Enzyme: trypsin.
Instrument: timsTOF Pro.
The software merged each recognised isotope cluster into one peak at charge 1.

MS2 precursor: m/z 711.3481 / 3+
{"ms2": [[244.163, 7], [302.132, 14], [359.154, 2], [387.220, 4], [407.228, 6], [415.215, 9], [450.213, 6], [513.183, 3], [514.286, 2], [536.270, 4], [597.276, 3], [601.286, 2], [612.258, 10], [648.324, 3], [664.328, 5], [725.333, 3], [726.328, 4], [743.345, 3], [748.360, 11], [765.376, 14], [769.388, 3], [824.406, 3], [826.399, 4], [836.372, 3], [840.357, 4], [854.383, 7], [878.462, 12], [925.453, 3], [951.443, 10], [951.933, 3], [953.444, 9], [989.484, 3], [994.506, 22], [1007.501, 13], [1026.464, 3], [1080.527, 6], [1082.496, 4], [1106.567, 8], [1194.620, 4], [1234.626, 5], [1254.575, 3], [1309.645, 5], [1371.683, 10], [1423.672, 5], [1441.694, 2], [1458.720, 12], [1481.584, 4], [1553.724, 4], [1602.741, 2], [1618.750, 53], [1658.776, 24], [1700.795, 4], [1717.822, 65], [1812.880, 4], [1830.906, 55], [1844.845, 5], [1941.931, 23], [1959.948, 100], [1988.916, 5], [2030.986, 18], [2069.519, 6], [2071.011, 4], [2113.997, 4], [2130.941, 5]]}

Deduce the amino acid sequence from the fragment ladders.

A precursor at m/z 711.3481 with charge 3+ means a neutral mass of 2131.022 Da.

We read the y series from the C-terminus, starting from water plus a proton (19.018):
y2 244.163: +225.145 = maybe K + P; order not shown
y3 407.228: +163.065 = Y
y4 536.270: +129.042 = E
y5 664.328: +128.058 = Q
y6 765.376: +101.048 = T
y7 878.462: +113.086 = L/I
y8 1007.501: +129.039 = E
y9 1106.567: +99.066 = V
y10 1234.626: +128.059 = Q
y11 1371.683: +137.057 = H
y12 1458.720: +87.037 = S
y13 1618.750: +160.030 = C(+57.02)
y14 1717.822: +99.072 = V
y15 1830.906: +113.084 = L/I
y16 1959.948: +129.042 = E
y17 2030.986: +71.038 = A
MH+ exceeds the last y ion by 101.04, corresponding to T

The b ions, taken from the N-terminus, build up from a proton (1.007):
b? 302.132: +301.125 = maybe D + W; order not shown
b? 415.215: +113.083 = L/I
b? 514.286: +99.071 = V
b? 1026.464: +512.178 = a gap, left open
b? 1254.575: +228.111 = maybe D + L/I, or E + V, or M + P; order not shown

Putting the steps together: TAELVC[Carbamidomethyl]SHQVELTQEY[225.145]. This is not a full sequence. L is written for L/I.

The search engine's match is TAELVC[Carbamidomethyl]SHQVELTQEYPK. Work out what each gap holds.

- PK: calculated 225.148, observed 225.145
The peptide's calculated mass is 2131.026 Da.

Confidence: almost certain
Peak identities:
| m/z | ion |
|---|---|
| 244.16 | y2 |
| 407.23 | y3 |
| 536.27 | y4 |
| 664.33 | y5 |
| 765.38 | y6 |
| 878.46 | y7 |
| 1007.50 | y8 |
| 1106.57 | y9 |
| 1234.63 | y10 |
| 1371.68 | y11 |
| 1458.72 | y12 |
| 1618.75 | y13 |
| 1717.82 | y14 |
| 1830.91 | y15 |
| 1959.95 | y16 |
| 2030.99 | y17 |
| 302.13 | b3 |
| 415.22 | b4 |
| 514.29 | b5 |
| 1026.46 | b9 |
| 1254.58 | b11 |
| 989.48 | y8-H2O |
| 1441.69 | y12-NH3 |
| 1700.80 | y14-NH3 |
| 1812.88 | y15-H2O |
| 1941.93 | y16-H2O |
| 743.35 | b7-H2O |
| 387.22 | a4 |
| 359.15 | internal-TQE |
| 513.18 | internal-C[Carbamidomethyl]SHQ |